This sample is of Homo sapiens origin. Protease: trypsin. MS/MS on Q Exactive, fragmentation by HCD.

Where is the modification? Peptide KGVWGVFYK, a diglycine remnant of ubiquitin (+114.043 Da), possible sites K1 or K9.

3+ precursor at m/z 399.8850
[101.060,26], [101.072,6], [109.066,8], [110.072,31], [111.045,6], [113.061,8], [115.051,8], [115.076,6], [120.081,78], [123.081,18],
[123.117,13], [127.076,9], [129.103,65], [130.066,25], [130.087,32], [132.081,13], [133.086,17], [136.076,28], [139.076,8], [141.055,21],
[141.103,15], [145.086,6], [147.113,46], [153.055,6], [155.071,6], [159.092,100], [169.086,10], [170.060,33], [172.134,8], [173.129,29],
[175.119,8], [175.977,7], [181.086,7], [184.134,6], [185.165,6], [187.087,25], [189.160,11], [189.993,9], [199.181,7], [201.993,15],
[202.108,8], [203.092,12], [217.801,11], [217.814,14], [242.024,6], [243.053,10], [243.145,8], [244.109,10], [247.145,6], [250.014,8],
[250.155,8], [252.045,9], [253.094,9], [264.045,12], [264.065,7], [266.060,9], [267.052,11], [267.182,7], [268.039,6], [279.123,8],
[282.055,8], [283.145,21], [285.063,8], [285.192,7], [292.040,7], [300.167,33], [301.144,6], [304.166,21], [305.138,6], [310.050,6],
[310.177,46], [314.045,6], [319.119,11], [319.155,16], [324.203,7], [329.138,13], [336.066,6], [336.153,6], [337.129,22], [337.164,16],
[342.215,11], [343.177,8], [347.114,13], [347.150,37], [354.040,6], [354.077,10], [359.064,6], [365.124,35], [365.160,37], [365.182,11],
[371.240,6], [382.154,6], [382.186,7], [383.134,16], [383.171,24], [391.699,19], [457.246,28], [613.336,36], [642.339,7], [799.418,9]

Placement on K1 fits y1 at 147.113, y2 at 310.177 and y5 at 613.336; placement on K9 does not. The peptide is K[GG]GVWGVFYK; the site is K1.

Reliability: 0.99
Peaks accounted for:
- 147.113: y1
- 310.177: y2
- 457.246: y3
- 613.336: y5
- 799.418: y6
- 300.167: b2
- 642.339: b5
- 129.103: y1-H2O
- 130.087: y1-NH3
- 391.699: y6-NH3^2
- 371.240: a3
- 304.166: int GVF
- 343.177: int GVW
- 120.081: imm. F
- 136.076: imm. Y
- 159.092: imm. W